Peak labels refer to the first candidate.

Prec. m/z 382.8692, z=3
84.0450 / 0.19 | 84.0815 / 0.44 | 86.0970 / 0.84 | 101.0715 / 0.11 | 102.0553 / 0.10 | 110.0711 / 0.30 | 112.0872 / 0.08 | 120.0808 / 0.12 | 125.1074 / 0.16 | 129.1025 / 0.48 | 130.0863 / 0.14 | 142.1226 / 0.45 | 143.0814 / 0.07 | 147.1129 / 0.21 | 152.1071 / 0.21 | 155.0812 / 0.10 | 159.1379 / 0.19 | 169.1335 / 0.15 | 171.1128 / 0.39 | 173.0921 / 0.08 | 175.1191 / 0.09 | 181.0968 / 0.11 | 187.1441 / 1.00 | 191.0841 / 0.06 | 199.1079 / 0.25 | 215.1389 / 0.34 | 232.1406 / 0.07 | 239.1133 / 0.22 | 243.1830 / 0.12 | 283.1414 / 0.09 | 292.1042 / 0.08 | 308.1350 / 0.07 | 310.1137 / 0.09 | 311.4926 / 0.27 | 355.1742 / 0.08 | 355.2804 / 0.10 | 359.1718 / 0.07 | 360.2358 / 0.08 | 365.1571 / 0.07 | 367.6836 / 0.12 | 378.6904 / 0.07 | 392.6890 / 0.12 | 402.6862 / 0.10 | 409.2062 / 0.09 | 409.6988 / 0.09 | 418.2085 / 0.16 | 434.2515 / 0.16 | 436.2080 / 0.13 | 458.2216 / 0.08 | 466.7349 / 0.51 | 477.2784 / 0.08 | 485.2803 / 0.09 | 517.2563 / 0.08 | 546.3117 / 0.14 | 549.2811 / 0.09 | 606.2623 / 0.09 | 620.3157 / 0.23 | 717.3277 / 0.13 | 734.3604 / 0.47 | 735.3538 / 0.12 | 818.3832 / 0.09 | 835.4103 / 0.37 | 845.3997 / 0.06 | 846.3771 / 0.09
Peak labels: 147.1129 y1 +K, 434.2515 y3 +MR, 620.3157 y5 +GE, 734.3604 y6 +N, 367.6836 y6²⁺, 835.4103 y7 +T, 418.2085 y7²⁺, 466.7349 y8²⁺ +P, 311.4926 y8³⁺, 517.2563 y9²⁺ +T, 215.1389 b2 +LT, 129.1025 y1-H2O, 130.0863 y1-NH3, 717.3277 y6-NH3, 359.1718 y6-NH3²⁺, 818.3832 y7-NH3, 409.2062 y7-H2O²⁺, 409.6988 y7-NH3²⁺, 458.2216 y8-NH3²⁺, 187.1441 a2, 171.1128 int(TP-CO), 181.0968 int(TP-H2O), 199.1079 int(TP), 84.0450 imm. E-H2O, 84.0815 imm. K-NH3, 86.0970 imm. L/I, 102.0553 imm. E, 112.0872 imm. R-NH3
Top hit: LTPTNGEMRK (99%)
Mass error: -0.5 ppm | Share of listed intensity explained: 63% | Bonds covered: 7 of 9 | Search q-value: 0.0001 | Protein: ATP-binding cassette sub-family F member 1 (Abcf1, Q6P542) | Protein positions: 667-676 | Taxon: Mus musculus | Neutral mass: 1145.586 Da | Order not shown by the fragments: G6-E7, M8-R9

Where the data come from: Source species: Mus musculus. Proteins were cut into peptides with trypsin. Mass spectrometer Q Exactive HF-X, fragmentation HCD.